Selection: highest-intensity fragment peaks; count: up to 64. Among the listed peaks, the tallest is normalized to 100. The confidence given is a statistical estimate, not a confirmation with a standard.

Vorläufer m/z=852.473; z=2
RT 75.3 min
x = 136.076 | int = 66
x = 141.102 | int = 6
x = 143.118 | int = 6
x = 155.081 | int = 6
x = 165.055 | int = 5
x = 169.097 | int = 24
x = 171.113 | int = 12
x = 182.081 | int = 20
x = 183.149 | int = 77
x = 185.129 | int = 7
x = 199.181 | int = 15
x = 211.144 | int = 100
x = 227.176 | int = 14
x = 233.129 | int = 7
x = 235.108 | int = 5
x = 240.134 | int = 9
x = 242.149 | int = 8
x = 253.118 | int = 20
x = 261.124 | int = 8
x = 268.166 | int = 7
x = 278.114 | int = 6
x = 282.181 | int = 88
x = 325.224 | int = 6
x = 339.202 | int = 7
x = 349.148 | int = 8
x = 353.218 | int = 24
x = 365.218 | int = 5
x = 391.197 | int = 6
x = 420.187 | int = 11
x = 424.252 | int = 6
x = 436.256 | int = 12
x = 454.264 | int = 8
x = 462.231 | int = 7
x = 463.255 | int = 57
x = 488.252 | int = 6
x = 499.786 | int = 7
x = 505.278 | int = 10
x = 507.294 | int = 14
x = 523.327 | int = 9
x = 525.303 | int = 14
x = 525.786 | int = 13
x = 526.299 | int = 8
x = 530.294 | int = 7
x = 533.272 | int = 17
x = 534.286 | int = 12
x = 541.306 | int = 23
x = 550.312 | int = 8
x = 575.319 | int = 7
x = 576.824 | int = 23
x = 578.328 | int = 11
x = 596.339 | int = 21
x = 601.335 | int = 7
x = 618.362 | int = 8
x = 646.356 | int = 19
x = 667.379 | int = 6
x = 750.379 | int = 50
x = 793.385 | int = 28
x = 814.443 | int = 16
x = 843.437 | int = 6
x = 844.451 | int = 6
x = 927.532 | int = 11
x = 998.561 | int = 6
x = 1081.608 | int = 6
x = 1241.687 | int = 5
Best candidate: LLGGYAAPAIATAAPLAY
ID confidence: 99%
Calculated monoisotopic mass: 1702.9294 Da
Intensity explained: 43%
Bonds covered: 10 of 17
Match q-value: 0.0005
Neutral mass: 1702.931 Da
Annotated peaks:
mz,ion
136.076,immonium Y
182.081,y1
199.181,a2
227.176,b2
235.108,y2-H2O
240.134,internal-AAP
253.118,y2
278.114,internal-GGY
282.181,internal-PAI
349.148,internal-GGYA
353.218,internal-APAI
391.197,internal-LGGY
454.264,internal-PAIAT
463.255,y4
525.303,internal-PAIATA
534.286,y5
575.319,b6
618.362,a7
646.356,b7
814.443,b9
927.532,b10
998.561,b11
1081.608,b12-H2O
1241.687,b14

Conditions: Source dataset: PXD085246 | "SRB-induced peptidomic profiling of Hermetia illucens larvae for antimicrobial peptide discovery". The sample was obtained from Hermetia illucens. The sample: material: whole larvae; time: fifth-instar larvae, 24 h after challenge; treatment: untreated control; extract: 8 M urea lysate, ultrafiltration filtrate (peptides). No protease step here; the peptides were measured undigested. Fragmentation: HCD; instrument: Q Exactive HF-X.